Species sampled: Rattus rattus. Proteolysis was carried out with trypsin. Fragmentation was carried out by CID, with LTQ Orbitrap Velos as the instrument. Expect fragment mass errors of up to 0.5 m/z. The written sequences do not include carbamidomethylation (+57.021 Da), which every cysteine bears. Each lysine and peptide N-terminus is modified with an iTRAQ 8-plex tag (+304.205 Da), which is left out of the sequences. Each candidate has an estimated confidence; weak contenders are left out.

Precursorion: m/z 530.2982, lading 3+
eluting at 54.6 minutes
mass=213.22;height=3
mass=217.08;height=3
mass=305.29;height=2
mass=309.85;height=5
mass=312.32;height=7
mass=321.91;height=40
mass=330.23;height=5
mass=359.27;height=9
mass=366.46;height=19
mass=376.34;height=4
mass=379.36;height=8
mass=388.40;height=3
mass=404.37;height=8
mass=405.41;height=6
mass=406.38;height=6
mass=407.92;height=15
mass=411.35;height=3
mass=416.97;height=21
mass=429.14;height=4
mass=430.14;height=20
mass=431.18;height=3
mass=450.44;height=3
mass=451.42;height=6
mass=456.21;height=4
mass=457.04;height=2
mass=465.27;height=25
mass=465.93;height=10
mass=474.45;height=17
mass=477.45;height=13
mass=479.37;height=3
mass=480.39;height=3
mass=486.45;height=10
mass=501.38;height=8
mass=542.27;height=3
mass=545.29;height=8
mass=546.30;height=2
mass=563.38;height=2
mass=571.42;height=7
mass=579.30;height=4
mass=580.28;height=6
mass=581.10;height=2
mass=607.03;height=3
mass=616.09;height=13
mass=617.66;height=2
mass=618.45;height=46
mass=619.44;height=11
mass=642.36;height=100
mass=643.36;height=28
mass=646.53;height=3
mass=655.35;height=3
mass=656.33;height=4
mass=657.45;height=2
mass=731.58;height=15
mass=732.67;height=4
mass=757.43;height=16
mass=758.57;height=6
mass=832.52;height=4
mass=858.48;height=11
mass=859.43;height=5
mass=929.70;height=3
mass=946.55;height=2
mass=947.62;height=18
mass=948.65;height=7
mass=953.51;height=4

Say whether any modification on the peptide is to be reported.
Modifications to report: none.

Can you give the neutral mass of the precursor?
First m/z − 1.00728, then × 3: 1587.873 Da.

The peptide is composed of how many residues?
It contains 12 residues.

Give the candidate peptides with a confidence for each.
TLVLTDPDAPSR
Confidence: 0.99

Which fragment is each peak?
y3	359.27
y5	545.29
y6	642.36
y6²⁺	321.91
y7	757.43
y7²⁺	379.36
y8	858.48
y9²⁺	486.45
b1	406.38
b3	618.45
b4	731.58
b4²⁺	366.46
b5	832.52
b5²⁺	416.97
b6	947.62
b6²⁺	474.45
b9²⁺	616.09
y9-H2O²⁺	477.45
b2-H2O	501.38
b6-H2O²⁺	465.27
y4 or y8²⁺	430.14
y5 13C	546.30
b3 13C	619.44
y6 13C	643.36
b4 13C	732.67
y7 13C	758.57
y8 13C	859.43
b6 13C	948.65

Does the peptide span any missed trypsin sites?
Missed cleavages: none.

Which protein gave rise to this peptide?
Phosphatidylethanolamine-binding protein 1 (Pebp1, P31044, Rattus norvegicus), residues 65 to 76.